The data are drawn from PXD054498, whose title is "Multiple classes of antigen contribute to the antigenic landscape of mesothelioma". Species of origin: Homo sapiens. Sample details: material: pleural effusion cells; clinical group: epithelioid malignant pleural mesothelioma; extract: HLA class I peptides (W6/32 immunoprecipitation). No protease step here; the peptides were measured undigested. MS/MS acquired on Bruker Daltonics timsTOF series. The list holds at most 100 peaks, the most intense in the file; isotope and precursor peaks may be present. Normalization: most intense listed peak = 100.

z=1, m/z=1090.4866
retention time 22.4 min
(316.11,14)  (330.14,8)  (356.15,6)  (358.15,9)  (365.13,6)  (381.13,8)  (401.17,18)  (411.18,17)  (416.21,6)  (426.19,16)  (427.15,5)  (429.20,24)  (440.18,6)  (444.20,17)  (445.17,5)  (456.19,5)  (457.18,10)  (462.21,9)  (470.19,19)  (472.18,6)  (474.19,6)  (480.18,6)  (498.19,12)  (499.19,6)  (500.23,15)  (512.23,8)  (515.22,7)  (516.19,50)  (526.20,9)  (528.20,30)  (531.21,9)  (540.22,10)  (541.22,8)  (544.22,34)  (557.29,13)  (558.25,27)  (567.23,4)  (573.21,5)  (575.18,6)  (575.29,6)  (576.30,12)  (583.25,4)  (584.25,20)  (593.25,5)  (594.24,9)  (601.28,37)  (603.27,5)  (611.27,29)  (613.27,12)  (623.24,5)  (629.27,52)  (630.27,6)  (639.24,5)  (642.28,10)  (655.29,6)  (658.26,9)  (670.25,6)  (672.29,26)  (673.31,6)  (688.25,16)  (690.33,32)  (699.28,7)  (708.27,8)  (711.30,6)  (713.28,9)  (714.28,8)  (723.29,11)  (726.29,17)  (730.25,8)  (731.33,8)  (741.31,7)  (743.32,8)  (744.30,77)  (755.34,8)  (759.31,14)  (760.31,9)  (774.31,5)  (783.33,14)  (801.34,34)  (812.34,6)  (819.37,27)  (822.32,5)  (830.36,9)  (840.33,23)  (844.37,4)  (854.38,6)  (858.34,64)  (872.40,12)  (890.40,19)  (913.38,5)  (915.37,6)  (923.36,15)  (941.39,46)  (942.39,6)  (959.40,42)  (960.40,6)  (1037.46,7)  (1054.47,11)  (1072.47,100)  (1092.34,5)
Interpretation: AEAEDLDGGTL
Posterior probability: 99%
Mods: none
Calculated mass: 1089.4826 Da
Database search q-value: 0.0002
Source protein: Exocyst complex component 1 (EXOC1, Q9NV70)
Order taken from the database: A1-E2
Peak annotations:
316.11,AED internal
358.15,EDL internal
401.17,b4+
429.20,AEDL internal
444.20,y5-H2O+
462.21,y5+
498.19,b5-H2O+
499.19,b5-H2O+ M+1
516.19,b5+
557.29,y6-H2O+
575.29,y6+
601.28,a6+
611.27,b6-H2O+
629.27,b6+
630.27,b6+ M+1
690.33,y7+
726.29,b7-H2O+
744.30,b7+
819.37,y8+
840.33,b9-H2O+
858.34,b9+
872.40,y9-H2O+
890.40,y9+
941.39,b10-H2O+
942.39,b10-H2O+ M+1
959.40,b10+
960.40,b10+ M+1
1072.47,precursor-H2O+